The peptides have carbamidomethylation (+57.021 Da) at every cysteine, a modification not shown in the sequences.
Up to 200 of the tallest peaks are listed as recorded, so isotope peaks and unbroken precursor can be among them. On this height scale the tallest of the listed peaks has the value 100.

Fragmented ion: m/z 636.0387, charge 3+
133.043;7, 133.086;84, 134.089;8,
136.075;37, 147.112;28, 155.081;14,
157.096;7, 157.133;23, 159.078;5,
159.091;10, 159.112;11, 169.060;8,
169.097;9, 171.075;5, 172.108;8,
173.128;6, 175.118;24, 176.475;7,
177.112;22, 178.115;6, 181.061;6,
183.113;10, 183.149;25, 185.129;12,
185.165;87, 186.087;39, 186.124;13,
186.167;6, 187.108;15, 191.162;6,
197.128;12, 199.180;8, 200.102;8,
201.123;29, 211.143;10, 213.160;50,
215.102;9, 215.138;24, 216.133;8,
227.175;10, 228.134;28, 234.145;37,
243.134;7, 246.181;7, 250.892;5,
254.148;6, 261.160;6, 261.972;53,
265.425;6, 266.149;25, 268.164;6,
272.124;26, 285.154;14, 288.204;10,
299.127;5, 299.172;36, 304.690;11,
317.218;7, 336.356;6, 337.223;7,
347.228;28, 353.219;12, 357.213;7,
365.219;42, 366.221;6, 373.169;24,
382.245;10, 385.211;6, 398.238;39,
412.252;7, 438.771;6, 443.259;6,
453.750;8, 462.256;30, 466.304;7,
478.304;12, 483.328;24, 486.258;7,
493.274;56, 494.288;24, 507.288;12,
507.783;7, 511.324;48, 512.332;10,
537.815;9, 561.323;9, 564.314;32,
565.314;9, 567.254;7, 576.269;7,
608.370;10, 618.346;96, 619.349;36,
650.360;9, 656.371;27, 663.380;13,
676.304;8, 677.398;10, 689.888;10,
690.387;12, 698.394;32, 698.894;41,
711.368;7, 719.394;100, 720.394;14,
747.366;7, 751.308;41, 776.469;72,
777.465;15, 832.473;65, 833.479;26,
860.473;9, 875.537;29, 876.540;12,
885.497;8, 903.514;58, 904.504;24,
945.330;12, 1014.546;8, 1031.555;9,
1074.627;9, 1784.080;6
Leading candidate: LVGQLPPAVQALTGVDISK (0.99)
PTMs: none
Chemical formula: C86H148N22O26
Theoretical neutral mass: 1905.0935 Da
Intensity explained: 69%
Bond coverage: 15 of 18
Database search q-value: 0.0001
Protein: Band 7 domain-containing protein (TRIADDRAFT_28679, B3S497)
Location: 397-415
Neutral mass: 1905.094 Da
Order taken from the database: L1-V2, G3-Q4, P7-A8
Peaks accounted for: y7+ at 719.39 | y6+ at 618.35 | a2+ at 185.17 | b8+ at 776.47 | y8+ at 832.47 | y9+ at 903.51 | internal-PPAVQ at 493.27 | b2+ at 213.16 | b5+ at 511.32 | internal-PPAV at 365.22 | y14++ 13C at 698.89 | b4+ at 398.24 | internal-GQ at 186.09 | y2+ at 234.15 | y6+ 13C at 619.35 | internal-GQL at 299.17 | internal-PPAVQA at 564.31 | y14++ at 698.39 | y4+ at 462.26 | b9+ at 875.54 | internal-IS at 201.12 | y3+ at 347.23 | y1+ at 147.11 | internal-VQ at 228.13 | y8+ 13C at 833.48 | internal-GVD at 272.12 | internal-PPA at 266.15 | internal-LP-CO at 183.15 | internal-TGVD at 373.17 | internal-LT at 215.14 | a5+ at 483.33 | internal-AL-CO at 157.13 | internal-VD-CO at 187.11 | y7+ 13C at 720.39 | internal-VGQ at 285.15 | y14-NH3++ 13C at 690.39 | internal-LT-H2O at 197.13 | y10-H2O++ at 507.29 | b9+ 13C at 876.54 | internal-AL at 185.13 | internal-IS-H2O at 183.11 | internal-LP at 211.14 | y14-NH3++ at 689.89 | b6+ at 608.37 | b5+ 13C at 512.33 | internal-PA at 169.10 | b11+ at 1074.63 | y5+ at 561.32 | internal-PPAVQA 13C at 565.31 | internal-VD at 215.10 | y10-NH3+ at 1014.55 | internal-QA at 200.10 | internal-QA-CO at 172.11 | y9-H2O+ at 885.50 | y2-H2O+ at 216.13 | internal-VG at 157.10 | internal-VQAL at 412.25 | y10-NH3++ at 507.78 | internal-PAV at 268.16 | y9-H2O++ at 443.26 | internal-GVDI at 385.21 | internal-PPAV 13C at 366.22 | internal-IS-CO at 173.13 | a2+ 13C at 186.17 | internal-TG at 159.08

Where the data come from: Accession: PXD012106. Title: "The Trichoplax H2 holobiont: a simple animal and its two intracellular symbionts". In terms of species, the sample is from Trichoplax sp. H2. Experimental condition: material: whole animals. The digest was prepared with trypsin. Instrument and fragmentation method: Q Exactive, HCD.